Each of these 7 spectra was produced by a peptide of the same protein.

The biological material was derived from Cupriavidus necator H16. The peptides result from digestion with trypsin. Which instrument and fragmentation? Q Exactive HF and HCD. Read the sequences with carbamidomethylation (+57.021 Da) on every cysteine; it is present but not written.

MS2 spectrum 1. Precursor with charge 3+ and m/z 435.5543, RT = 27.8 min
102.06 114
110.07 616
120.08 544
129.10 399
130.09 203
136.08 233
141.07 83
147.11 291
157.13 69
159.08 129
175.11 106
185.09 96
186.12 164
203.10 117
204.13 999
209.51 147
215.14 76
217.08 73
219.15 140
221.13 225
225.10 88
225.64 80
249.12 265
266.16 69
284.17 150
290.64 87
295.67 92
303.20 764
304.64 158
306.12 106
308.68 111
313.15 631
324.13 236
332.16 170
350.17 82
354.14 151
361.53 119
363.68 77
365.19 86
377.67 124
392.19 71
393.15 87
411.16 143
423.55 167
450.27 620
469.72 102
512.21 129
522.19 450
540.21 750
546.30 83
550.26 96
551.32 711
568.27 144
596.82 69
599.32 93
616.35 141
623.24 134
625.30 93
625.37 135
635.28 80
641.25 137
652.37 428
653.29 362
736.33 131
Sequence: GEHSEITTFVGK
Assignment confidence: 99%
Peak annotations: 102.06 E immonium, 110.07 H immonium, 120.08 F immonium, 129.10 y1-H2O, 130.09 y1-NH3, 147.11 y1, 159.08 a2, 175.11 TT-CO internal, 185.09 TT-H2O internal, 186.12 y2-H2O, 203.10 TT internal, 204.13 y2, 215.14 IT internal, 217.08 SE internal, 221.13 TF-CO internal, 225.10 HS internal, 225.64 y4++, 249.12 TF internal, 303.20 y3, 306.12 b3-H2O, 324.13 b3, 332.16 TTF-H2O internal, 350.17 TTF internal, 354.14 EHS internal, 377.67 b7++, 393.15 b4-H2O, 411.16 b4, 450.27 y4, 512.21 a5, 522.19 b5-H2O, 540.21 b5, 551.32 y5, 625.30 a6, 635.28 b6-H2O, 652.37 y6, 653.29 b6, 736.33 b7-H2O

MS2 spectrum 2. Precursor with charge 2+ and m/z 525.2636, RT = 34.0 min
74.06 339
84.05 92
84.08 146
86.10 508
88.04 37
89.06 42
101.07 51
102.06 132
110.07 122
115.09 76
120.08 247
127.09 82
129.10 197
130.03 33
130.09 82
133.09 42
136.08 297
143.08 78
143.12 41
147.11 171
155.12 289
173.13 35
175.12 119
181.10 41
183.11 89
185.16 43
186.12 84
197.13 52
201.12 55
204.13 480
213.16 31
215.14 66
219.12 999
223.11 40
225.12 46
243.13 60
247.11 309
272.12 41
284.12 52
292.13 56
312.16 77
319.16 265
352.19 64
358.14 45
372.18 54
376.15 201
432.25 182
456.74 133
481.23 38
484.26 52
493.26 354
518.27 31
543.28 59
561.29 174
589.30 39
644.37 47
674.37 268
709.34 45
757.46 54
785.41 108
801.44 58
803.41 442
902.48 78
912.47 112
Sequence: M[+15.9949]VELEIDGK
Assignment confidence: 99%
Peak annotations: 84.05 E-H2O immonium, 84.08 K-NH3 immonium, 86.10 L/I immonium, 88.04 D immonium, 102.06 E immonium, 129.10 y1-H2O, 130.09 y1-NH3, 147.11 y1, 183.11 b2-CH4SO, 186.12 y2-H2O, 204.13 y2, 215.14 EL-CO internal, 219.12 a2, 225.12 EL-H2O internal, 243.13 EL internal, 247.11 b2, 312.16 b3-CH4SO, 319.16 y3, 358.14 b3-H2O, 372.18 ELE internal, 376.15 b3, 432.25 y4, 493.26 prec-CH4SO++, 543.28 y5-H2O, 561.29 y5, 674.37 y6, 785.41 y7-H2O, 803.41 y7, 902.48 y8

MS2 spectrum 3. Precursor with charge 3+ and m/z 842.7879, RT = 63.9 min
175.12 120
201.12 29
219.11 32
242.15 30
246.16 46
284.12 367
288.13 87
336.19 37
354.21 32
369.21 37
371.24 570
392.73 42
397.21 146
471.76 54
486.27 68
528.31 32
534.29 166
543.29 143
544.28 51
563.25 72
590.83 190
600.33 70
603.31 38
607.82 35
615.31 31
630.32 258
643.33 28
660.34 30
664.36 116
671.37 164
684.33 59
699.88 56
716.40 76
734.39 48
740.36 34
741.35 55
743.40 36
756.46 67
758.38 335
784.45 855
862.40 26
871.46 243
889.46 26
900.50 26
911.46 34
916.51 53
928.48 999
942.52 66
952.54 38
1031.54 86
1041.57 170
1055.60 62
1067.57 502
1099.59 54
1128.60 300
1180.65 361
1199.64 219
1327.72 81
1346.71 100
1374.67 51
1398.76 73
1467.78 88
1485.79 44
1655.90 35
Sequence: RAMQIALPADLFASLGIQSGDPVR
Assignment confidence: 99%
Peak annotations: 175.12 y1, 201.12 SL internal, 219.11 FA internal, 242.15 QI internal, 284.12 PAD internal, 336.19 b6++, 354.21 y3-NH3, 371.24 y3, 392.73 b7++, 397.21 LPAD internal, 486.27 y4, 534.29 b10++, 543.29 y5, 590.83 b11++, 600.33 b5, 615.31 PADLFA internal, 630.32 y6, 664.36 b12++, 671.37 b6, 699.88 b13++, 734.39 b14-H2O++, 740.36 y7-H2O, 741.35 y7-NH3, 743.40 b14++, 756.46 a7, 758.38 y7, 784.45 b7, 871.46 y8, 911.46 y9-NH3, 928.48 y9, 952.54 b9, 1041.57 y10, 1067.57 b10, 1128.60 y11, 1180.65 b11, 1199.64 y12, 1327.72 b12, 1346.71 y13, 1398.76 b13, 1467.78 b14-H2O, 1485.79 b14, 1655.90 b16
Apparently also in the isolation window: VQRPLNYAIVDEVDSILIDEAR (3+, m/z 843.45): 246.16 y2, 603.31 y5, 716.40 y6, 916.51 y8, 942.52 b8, 1031.54 y9, 1055.60 b9, 1374.67 y12

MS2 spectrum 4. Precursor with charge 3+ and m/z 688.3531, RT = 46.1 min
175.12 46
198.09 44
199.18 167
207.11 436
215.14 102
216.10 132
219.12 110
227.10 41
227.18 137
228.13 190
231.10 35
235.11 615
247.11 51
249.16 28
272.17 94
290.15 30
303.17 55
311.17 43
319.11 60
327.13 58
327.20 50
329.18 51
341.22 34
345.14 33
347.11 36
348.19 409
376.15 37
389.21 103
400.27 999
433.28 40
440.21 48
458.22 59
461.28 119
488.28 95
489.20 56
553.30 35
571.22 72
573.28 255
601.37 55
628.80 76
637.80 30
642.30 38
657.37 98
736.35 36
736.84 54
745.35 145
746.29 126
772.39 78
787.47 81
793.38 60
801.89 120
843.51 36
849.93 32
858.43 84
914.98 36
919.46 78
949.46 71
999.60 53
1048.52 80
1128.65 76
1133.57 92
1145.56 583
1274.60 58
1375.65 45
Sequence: AYILLNTEPEFDAADPRK
Assignment confidence: 99%
Peak annotations: 198.09 NT-H2O internal, 199.18 IL-CO internal, 207.11 a2, 216.10 NT internal, 227.10 EP internal, 227.18 IL internal, 228.13 LN internal, 231.10 TE internal, 235.11 b2, 311.17 LNT-H2O internal, 327.13 NTE-H2O internal, 329.18 LNT internal, 341.22 LLN internal, 345.14 NTE internal, 348.19 b3, 400.27 y3, 433.28 a4, 458.22 LNTE internal, 461.28 b4, 489.20 PEFD internal, 573.28 y10++, 628.80 y11-H2O++, 637.80 y11++, 657.37 y6, 736.35 y13-H2O++, 736.84 y13-NH3++, 745.35 y13++, 772.39 y7, 793.38 y14-NH3++, 801.89 y14++, 849.93 y15-NH3++, 858.43 y15++, 914.98 y16++, 919.46 y8, 1145.56 y10, 1274.60 y11, 1375.65 y12

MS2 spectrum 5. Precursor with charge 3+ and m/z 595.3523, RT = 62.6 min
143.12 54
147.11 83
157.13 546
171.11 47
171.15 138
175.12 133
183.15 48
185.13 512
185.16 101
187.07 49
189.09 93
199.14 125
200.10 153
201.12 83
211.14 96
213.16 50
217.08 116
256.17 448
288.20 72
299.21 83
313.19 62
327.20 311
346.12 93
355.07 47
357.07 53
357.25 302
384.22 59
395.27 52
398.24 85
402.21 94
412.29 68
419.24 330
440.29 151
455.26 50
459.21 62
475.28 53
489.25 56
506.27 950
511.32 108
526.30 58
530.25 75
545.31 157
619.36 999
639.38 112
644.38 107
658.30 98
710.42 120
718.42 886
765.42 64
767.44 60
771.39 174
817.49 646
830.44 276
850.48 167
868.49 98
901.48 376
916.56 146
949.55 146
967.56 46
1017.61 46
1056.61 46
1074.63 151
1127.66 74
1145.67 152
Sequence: ALAALAQAGTVVVLSPFR
Assignment confidence: 99%
Peak annotations: 157.13 a2, 171.15 VV-CO internal, 175.12 y1, 185.13 b2, 185.16 VL-CO internal, 199.14 VV internal, 200.10 AQ internal, 201.12 TV internal, 213.16 VL internal, 256.17 b3, 299.21 a4, 313.19 LAQ internal, 327.20 b4, 384.22 ALAQ internal, 402.21 y3-NH3, 412.29 a5, 419.24 y3, 440.29 b5, 489.25 y4-NH3, 506.27 y4, 511.32 b6, 619.36 y5, 639.38 b7, 710.42 b8, 718.42 y6, 767.44 b9, 817.49 y7, 850.48 b10-H2O, 868.49 b10, 916.56 y8, 949.55 b11-H2O, 967.56 b11, 1017.61 y9, 1056.61 y10-H2O, 1074.63 y10, 1127.66 y11-H2O, 1145.67 y11

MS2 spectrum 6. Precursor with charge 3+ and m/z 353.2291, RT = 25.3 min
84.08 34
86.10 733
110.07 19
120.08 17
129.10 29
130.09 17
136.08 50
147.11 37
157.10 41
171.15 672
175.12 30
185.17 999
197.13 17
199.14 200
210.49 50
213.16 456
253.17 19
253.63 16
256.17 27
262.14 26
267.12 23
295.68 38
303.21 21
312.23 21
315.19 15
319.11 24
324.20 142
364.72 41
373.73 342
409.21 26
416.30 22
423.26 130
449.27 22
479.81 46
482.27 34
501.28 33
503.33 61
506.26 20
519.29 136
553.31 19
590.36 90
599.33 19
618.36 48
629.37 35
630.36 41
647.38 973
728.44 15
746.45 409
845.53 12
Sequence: VLVVGSSLRK
Assignment confidence: 99%
Peak annotations: 84.08 K-NH3 immonium, 86.10 L/I immonium, 129.10 y1-H2O, 130.09 y1-NH3, 147.11 y1, 157.10 VG internal, 171.15 VV-CO internal, 185.17 a2, 199.14 VV internal, 213.16 b2, 256.17 VVG internal, 295.68 y5++, 303.21 y2, 312.23 b3, 315.19 y6-H2O++, 324.20 y6++, 364.72 y7-H2O++, 373.73 y7++, 416.30 y3, 423.26 y8++, 479.81 y9++, 503.33 y4, 590.36 y5, 629.37 y6-H2O, 630.36 y6-NH3, 647.38 y6, 728.44 y7-H2O, 746.45 y7, 845.53 y8

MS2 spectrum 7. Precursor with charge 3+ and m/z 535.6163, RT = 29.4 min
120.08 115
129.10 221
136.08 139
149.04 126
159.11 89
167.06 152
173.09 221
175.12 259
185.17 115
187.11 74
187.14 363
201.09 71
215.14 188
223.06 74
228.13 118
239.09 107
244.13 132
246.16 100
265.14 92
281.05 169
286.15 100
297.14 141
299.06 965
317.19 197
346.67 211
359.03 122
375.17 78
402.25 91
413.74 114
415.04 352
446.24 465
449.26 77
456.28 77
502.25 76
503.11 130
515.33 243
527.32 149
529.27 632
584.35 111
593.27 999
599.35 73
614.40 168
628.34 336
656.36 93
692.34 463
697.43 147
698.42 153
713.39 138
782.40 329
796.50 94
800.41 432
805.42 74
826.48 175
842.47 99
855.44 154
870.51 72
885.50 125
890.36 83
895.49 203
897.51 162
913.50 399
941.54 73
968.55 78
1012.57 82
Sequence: KVEVAEGSLVM[+15.9949]EAAR
Assignment confidence: 99%
Peak annotations: 175.12 y1, 246.16 y2, 265.14 y5-CH4SO++, 297.14 y5++, 317.19 y3, 346.67 y6++, 446.24 y4, 456.28 b4, 527.32 b5, 529.27 y5-CH4SO, 593.27 y5, 628.34 y6-CH4SO, 656.36 b6, 692.34 y6, 713.39 b7, 782.40 b8-H2O, 800.41 b8, 805.42 y7, 895.49 b9-H2O, 913.50 b9, 1012.57 b10

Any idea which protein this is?
NADH-quinone oxidoreductase (nuoG, Q0KCS4).

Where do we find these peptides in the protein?
MVELEIDGK (1-9), KVEVAEGSLVMEAAR (10-24), GEHSEITTFVGK (172-183), VLVVGSSLRK (373-382), AYILLNTEPEFDAADPRK (539-556), ALAALAQAGTVVVLSPFR (557-574), RAMQIALPADLFASLGIQSGDPVR (705-728).

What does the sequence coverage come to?
That is 106 of 788 residues, so 13%.